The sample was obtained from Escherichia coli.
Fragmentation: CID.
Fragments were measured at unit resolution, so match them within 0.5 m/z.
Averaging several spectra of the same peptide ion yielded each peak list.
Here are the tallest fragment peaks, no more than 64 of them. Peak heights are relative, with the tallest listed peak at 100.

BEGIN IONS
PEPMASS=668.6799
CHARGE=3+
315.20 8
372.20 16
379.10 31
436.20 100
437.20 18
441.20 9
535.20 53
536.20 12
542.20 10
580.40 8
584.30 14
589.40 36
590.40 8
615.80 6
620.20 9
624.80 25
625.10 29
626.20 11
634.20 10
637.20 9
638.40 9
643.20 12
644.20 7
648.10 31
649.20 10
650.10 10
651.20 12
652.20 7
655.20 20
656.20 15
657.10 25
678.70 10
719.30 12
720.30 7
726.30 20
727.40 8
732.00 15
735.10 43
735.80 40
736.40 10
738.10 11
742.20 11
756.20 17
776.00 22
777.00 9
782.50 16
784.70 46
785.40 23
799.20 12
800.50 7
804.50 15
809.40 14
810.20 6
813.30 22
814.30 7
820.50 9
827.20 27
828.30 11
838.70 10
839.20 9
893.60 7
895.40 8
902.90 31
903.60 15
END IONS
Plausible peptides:
1) AQQLTLTAPEMTALVGGM[Oxidation]R	almost certain, 99%
PTMs: oxidation on M18; Formula: C84H146N24O28S2; Backbone bonds with an ion: 12 of 18; Protein: Catalase-peroxidase (katG, P13029)
Peak labels: 379.10 [y3] | 436.20 [y4] | 437.20 [y4 isotope] | 441.20 [b4] | 535.20 [y5] | 536.20 [y5 isotope] | 542.20 [b5] | 589.40 [y11++] | 615.80 [y12-H2O++] | 624.80 [y12++] | 637.20 [b6-H2O] | 643.20 [b12++] | 648.10 [y6] | 649.20 [y6 isotope] | 655.20 [b6] | 678.70 [b13++] | 719.30 [y7] | 720.30 [y7 isotope] | 732.00 [y14++] | 735.10 [b14++] | 756.20 [b7] | 782.50 [y15++] | 784.70 [b15++] | 813.30 [b16++] | 827.20 [b8] | 828.30 [b8 isotope] | 838.70 [y16++] | 902.90 [y17++]